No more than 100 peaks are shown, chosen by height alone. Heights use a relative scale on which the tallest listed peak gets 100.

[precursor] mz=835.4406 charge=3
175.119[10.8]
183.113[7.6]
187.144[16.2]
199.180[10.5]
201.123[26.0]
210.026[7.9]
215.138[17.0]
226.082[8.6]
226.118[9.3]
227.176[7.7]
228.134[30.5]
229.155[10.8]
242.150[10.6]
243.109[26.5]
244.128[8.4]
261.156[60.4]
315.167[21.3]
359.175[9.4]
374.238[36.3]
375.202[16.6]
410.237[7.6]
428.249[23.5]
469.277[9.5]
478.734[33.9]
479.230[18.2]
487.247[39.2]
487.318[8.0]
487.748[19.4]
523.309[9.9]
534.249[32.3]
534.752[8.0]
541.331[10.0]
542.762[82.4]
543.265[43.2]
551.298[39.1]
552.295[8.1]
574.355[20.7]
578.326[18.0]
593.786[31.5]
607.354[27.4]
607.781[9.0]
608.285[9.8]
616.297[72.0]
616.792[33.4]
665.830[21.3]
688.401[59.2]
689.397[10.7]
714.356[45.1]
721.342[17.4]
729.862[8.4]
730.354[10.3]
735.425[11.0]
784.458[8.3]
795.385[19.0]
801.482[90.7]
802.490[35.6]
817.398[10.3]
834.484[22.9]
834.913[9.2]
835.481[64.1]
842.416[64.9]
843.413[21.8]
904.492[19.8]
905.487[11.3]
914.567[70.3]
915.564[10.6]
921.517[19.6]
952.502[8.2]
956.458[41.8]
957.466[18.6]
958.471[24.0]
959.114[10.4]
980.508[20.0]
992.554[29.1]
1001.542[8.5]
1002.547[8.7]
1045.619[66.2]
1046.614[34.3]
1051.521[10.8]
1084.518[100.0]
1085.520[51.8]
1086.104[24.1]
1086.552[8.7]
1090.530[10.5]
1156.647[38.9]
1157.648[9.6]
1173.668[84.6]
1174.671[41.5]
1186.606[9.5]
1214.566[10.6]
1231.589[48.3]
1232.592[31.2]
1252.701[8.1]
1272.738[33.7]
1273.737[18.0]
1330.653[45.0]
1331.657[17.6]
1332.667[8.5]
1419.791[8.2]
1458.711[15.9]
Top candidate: AAASHIYQNQFVQMILNSLINK via the M+1 peak, 90%
Mods: none
Monoisotopic mass: 2502.3053 Da
Explained intensity: 74%
Bonds covered: 15 of 21
Measured neutral mass: 2503.300 Da (M+1 peak)
Stretches of unproven order: A1-I6, N21-K22
Peak identities: 183.113 is int. SL-H2O; 199.180 is int. IL-CO; 201.123 is int. SL; 227.176 is int. IL; 228.134 is int. VQ; 243.109 is int. QN; 244.128 is y2-NH3; 261.156 is y2; 315.167 is int. LNS; 359.175 is int. VQM; 374.238 is y3; 375.202 is int. QFV; 428.249 is int. ILNS; 478.734 is b9++; 487.318 is y4; 523.309 is y9++; 534.249 is b10-NH3++; 534.752 is b10-NH3++ M+1; 542.762 is b10++; 543.265 is b10++ M+1; 551.298 is b6; 574.355 is y5; 578.326 is y10-H2O++; 607.781 is b11-NH3++; 608.285 is b11-NH3++ M+1; 616.297 is b11++; 665.830 is b12++; 688.401 is y6; 714.356 is b7; 721.342 is b13-NH3++; 729.862 is b13++; 784.458 is y7-NH3; 795.385 is b14++; 801.482 is y7; 802.490 is y7 M+1; 842.416 is b8; 843.413 is b8 M+1; 914.567 is y8; 915.564 is y8 M+1; 956.458 is b9; 957.466 is b9 M+1; 1045.619 is y9; 1046.614 is y9 M+1; 1084.518 is b10; 1085.520 is b10 M+1; 1156.647 is y10-NH3; 1157.648 is y10-NH3 M+1; 1173.668 is y10; 1174.671 is y10 M+1; 1214.566 is b11-NH3; 1231.589 is b11; 1232.592 is b11 M+1; 1272.738 is y11; 1273.737 is y11 M+1; 1330.653 is b12; 1331.657 is b12 M+1; 1332.667 is b12 M+2; 1419.791 is y12; 1458.711 is b13

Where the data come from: Material from Homo sapiens was analysed. Recorded for this sample: material: lung tissue; clinical group: adjacent non-malignant lung tissue; method: nanoLC-MS/MS, Q Exactive Plus, data-dependent, label-free. How were the ions fragmented? By HCD.